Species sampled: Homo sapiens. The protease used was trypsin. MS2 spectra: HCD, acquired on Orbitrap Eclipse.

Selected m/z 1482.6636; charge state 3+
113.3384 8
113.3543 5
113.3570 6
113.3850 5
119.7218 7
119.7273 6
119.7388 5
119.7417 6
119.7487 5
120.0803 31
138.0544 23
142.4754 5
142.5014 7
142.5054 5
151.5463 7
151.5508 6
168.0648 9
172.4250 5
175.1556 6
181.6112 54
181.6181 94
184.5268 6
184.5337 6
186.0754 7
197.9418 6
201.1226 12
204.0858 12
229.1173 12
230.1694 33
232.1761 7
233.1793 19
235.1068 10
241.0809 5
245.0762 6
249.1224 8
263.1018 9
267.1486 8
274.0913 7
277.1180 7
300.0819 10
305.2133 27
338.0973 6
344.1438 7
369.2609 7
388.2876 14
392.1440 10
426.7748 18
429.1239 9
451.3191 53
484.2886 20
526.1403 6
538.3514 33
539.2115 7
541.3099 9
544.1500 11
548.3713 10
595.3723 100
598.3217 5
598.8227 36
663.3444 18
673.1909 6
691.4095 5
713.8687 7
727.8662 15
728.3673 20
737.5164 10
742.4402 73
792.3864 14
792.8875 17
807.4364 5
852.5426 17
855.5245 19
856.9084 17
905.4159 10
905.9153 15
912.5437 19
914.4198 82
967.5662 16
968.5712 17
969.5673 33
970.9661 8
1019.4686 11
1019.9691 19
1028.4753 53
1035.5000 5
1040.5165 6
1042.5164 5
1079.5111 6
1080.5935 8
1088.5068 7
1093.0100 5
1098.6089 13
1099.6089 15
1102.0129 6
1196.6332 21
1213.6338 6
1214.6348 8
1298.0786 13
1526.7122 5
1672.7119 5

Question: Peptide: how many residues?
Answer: Residues: 30.

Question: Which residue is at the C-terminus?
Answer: Lysine (K)

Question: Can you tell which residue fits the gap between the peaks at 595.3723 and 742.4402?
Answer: The match is phenylalanine (F): gap 147.0679, residue mass 147.0684.

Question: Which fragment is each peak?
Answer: 451.3191: y(1) +K(tmtpro) | 538.3514: y(2) +S | 595.3723: y(3) +G | 742.4402: y(4) +F | 855.5245: y(5) +L | 912.5437: y(6) +G | 969.5673: y(7) +G | 1098.6089: y(8) +E | 1213.6338: y(9) +D | 737.5164: b(1) +(tmtpro)-K(tmtpro) | 369.2609: b(1)++ | 852.5426: b(2) +D | 426.7748: b(2)++ | 967.5662: b(3) +D | 484.2886: b(3)++ | 541.3099: b(4)++ +N | 1196.6332: b(5) +D | 598.8227: b(5)++ | 663.3444: b(6)++ +E | 727.8662: b(7)++ +E | 792.3864: b(8)++ +E | 856.9084: b(9)++ +E | 914.4198: b(10)++ +D | 970.9661: b(11)++ +I | 1028.4753: b(12)++ +D | 1102.0129: b(13)++ +F | 1080.5935: y(8)-H2O | 598.3217: y(9)-H2O++ | 905.4159: b(10)-H2O++ | 905.9153: b(10)-NH3++ | 1019.4686: b(12)-H2O++ | 1019.9691: b(12)-NH3++ | 1093.0100: b(13)-H2O++ | 201.1226: int DI-CO | 229.1173: int DI | 235.1068: int DF-CO | 245.0762: int DE | 249.1224: int FE-CO | 263.1018: int DF | 277.1180: int FE | 344.1438: int DID | 392.1440: int FED | 539.2115: int DFFE | 120.0803: immonium F | 305.2133: intact tag | 728.3673: b(7)++ isotope | 792.8875: b(8)++ isotope | 968.5712: b(3) isotope | 1099.6089: y(8) isotope | 1214.6348: y(9) isotope

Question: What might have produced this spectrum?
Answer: (tmtpro)-K(tmtpro)DDNDEEEEDIDFFEDIDS(ph)DEDEGGLFGSK(tmtpro)
Estimated probability: 99%

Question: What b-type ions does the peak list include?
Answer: b1, b2, b3, b4, b5, b6, b7, b8, b9, b10, b11, b12 and b13.